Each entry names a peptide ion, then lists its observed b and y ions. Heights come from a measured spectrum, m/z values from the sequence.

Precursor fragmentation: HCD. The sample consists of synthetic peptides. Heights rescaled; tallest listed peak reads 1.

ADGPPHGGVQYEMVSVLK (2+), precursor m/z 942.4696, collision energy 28
147.113  0.07 [y1]
260.197  0.15 [y2]
341.146  0.02 [b4]
359.265  0.02 [y3]
446.297  0.17 [y4]
545.366  0.02 [y5]
575.257  0.10 [b6]
604.770  0.11 [b12^2+]
632.279  0.05 [b7]
670.290  0.06 [b13^2+]
676.406  0.03 [y6]
689.300  0.01 [b8]
719.825  0.10 [b14^2+]
763.341  0.10 [b15^2+]
788.369  0.02 [b9]
820.927  0.23 [y15^2+]
849.438  1.00 [y16^2+]
916.427  0.04 [b10]
968.512  0.02 [y8]
1096.571  0.05 [y9]
1208.533  0.09 [b12]
1252.661  0.07 [y11]
1309.682  0.15 [y12]
1339.574  0.06 [b13]
1438.642  0.08 [b14]
1446.741  0.02 [y13]
1543.794  0.05 [y14]
1624.742  0.05 [b16]
1737.827  0.02 [b17]

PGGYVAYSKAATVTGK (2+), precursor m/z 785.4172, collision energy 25
147.113  0.08 [y1]
155.081  0.04 [b2]
204.134  0.35 [y2]
212.103  0.20 [b3]
305.182  0.65 [y3]
375.166  0.95 [b4]
404.250  0.14 [y4]
474.235  0.79 [b5]
505.298  0.19 [y5]
545.272  0.56 [b6]
548.803  0.04 [y11^2+]
576.335  0.15 [y6]
598.338  0.09 [y12^2+]
633.330  0.02 [b13^2+]
647.372  0.28 [y7]
679.869  0.11 [y13^2+]
683.854  0.07 [b14^2+]
712.364  0.05 [b15^2+]
736.891  0.35 [y15^2+]
775.467  0.22 [y8]
795.367  0.12 [b8]
862.499  0.55 [y9]
923.462  0.11 [b9]
994.499  0.09 [b10]
1025.563  0.69 [y10]
1065.536  0.11 [b11]
1096.600  1.00 [y11]
1166.584  0.07 [b12]
1195.668  0.37 [y12]
1265.652  0.18 [b13]
1366.700  0.09 [b14]
1415.753  0.02 [y14]
1472.774  0.03 [y15]

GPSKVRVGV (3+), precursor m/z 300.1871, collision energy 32
118.086  0.14 [y1]
155.081  0.12 [b2]
175.108  0.07 [y2]
242.114  0.01 [b3]
274.176  0.04 [y3]
313.193  0.17 [b6^2+]
329.224  0.05 [y6^2+]
362.727  0.11 [b7^2+]
372.740  0.09 [y7^2+]
391.238  0.01 [b8^2+]
421.266  0.01 [y8^2+]
430.277  0.44 [y4]
469.277  0.01 [b5]
529.346  1.00 [y5]
657.441  0.13 [y6]
724.446  0.01 [b7]
744.473  0.28 [y7]

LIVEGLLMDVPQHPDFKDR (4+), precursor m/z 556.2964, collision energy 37
175.119  0.26 [y1]
227.175  0.22 [b2]
283.158  0.02 [y4^2+]
290.146  0.03 [y2]
326.244  0.04 [b3]
389.198  0.05 [y6^2+]
418.241  0.03 [y3]
455.286  0.04 [b4]
457.728  0.28 [y7^2+]
512.308  0.22 [b5]
521.757  0.04 [y8^2+]
565.309  0.31 [y4]
570.283  0.66 [y9^2+]
619.817  0.13 [y10^2+]
625.392  0.10 [b6]
677.331  0.08 [y11^2+]
680.336  0.09 [y5]
738.476  0.04 [b7]
742.851  0.07 [y12^2+]
777.389  1.00 [y6]
914.448  0.29 [y7]
1042.506  0.07 [y8]
1139.559  0.29 [y9]
1353.655  0.03 [y11]

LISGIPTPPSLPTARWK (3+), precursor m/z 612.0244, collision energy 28
147.113  0.02 [y1]
227.175  0.18 [b2]
314.207  0.02 [b3]
333.192  0.01 [y2]
371.229  0.23 [b4]
379.719  0.03 [y6^2+]
436.261  0.01 [y7^2+]
484.313  0.08 [b5]
489.293  0.02 [y3]
528.303  0.02 [y9^2+]
560.330  0.01 [y4]
576.830  1.00 [y10^2+]
627.354  0.04 [y11^2+]
661.378  0.01 [y5]
675.880  0.65 [y12^2+]
682.413  0.01 [b7]
732.422  0.03 [y13^2+]
758.431  0.09 [y6]
760.933  0.05 [y14^2+]
804.449  0.42 [y15^2+]
958.547  0.01 [y8]
1055.600  0.04 [y9]
1152.652  0.08 [y10]
1253.700  0.01 [y11]
1350.753  0.02 [y12]

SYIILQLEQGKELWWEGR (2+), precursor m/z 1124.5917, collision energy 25
175.119  0.06 [y1]
232.140  0.40 [y2]
251.103  0.33 [b2]
361.183  0.27 [y3]
364.187  1.00 [b3]
477.271  0.81 [b4]
547.262  0.64 [y4]
590.355  0.44 [b5]
718.413  0.31 [b6]
733.342  0.49 [y5]
765.889  0.04 [y12^2+]
829.918  0.25 [y13^2+]
831.497  0.34 [b7]
846.426  0.36 [y6]
851.464  0.02 [b14^2+]
886.460  0.58 [y14^2+]
943.002  0.55 [y15^2+]
960.540  0.19 [b8]
975.468  0.43 [y7]
999.544  0.28 [y16^2+]
1088.599  0.09 [b9]
1103.563  0.20 [y8]
1145.620  0.09 [b10]
1160.585  0.72 [y9]
1273.715  0.05 [b11]
1288.643  0.50 [y10]
1402.758  0.19 [b12]
1417.686  0.87 [y11]
1515.842  0.18 [b13]
1530.770  0.60 [y12]
1658.828  0.58 [y13]
1701.921  0.21 [b14]
1771.913  0.40 [y14]
1884.997  0.07 [y15]
1888.000  0.04 [b15]

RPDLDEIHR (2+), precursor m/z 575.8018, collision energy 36
175.119  1.00 [y1]
254.161  0.17 [b2]
369.188  0.47 [b3]
425.262  0.25 [y3]
554.305  0.44 [y4]
597.299  0.46 [b5]
726.342  0.41 [b6]
782.416  0.55 [y6]
839.426  0.19 [b7]
897.442  0.19 [y7]
976.485  0.40 [b8]
994.495  0.55 [y8]

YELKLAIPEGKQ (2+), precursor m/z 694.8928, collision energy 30
147.076  0.19 [y1]
275.171  0.08 [y2]
293.113  0.36 [b2]
332.193  0.21 [y3]
406.197  0.11 [b3]
461.235  0.03 [y4]
492.298  0.04 [y9^2+]
534.292  0.06 [b4]
548.840  0.13 [y10^2+]
558.288  1.00 [y5]
613.361  0.02 [y11^2+]
621.858  0.01 [b11^2+]
647.376  0.15 [b5]
671.372  0.17 [y6]
718.413  0.25 [b6]
742.409  0.15 [y7]
831.497  0.45 [b7]
855.493  0.20 [y8]
928.550  0.01 [b8]
983.588  0.08 [y9]
1057.593  0.07 [b9]
1096.672  0.06 [y10]
1114.614  0.04 [b10]
1225.715  0.01 [y11]
1242.709  0.03 [b11]

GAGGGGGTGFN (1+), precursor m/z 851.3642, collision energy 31
133.061  0.19 [y1]
186.087  0.05 [b3]
243.109  0.38 [b4]
280.129  0.59 [y2]
300.130  0.58 [b5]
337.151  0.44 [y3]
357.152  0.82 [b6]
414.173  0.69 [b7]
438.198  0.78 [y4]
495.220  0.68 [y5]
515.221  1.00 [b8]
552.241  0.58 [y6]
572.242  0.70 [b9]
609.263  0.47 [y7]
666.284  0.42 [y8]
719.311  0.70 [b10]
723.306  0.87 [y9]
794.343  0.12 [y10]

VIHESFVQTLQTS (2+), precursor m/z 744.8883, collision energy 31
106.050  0.22 [y1]
207.098  0.78 [y2]
213.160  0.05 [b2]
335.156  0.39 [y3]
350.219  0.47 [b3]
357.184  0.02 [b6^2+]
406.719  0.03 [b7^2+]
448.240  0.07 [y4]
470.748  0.20 [b8^2+]
479.261  0.37 [b4]
521.272  0.42 [b9^2+]
549.288  0.06 [y5]
566.293  0.34 [b5]
577.814  0.06 [b10^2+]
641.843  0.02 [b11^2+]
677.346  0.04 [y6]
695.354  0.41 [y12^2+]
713.362  0.68 [b6]
812.430  1.00 [b7]
923.483  0.03 [y8]
940.489  0.70 [b8]
1041.536  0.58 [b9]
1154.620  0.23 [b10]
1282.679  0.14 [b11]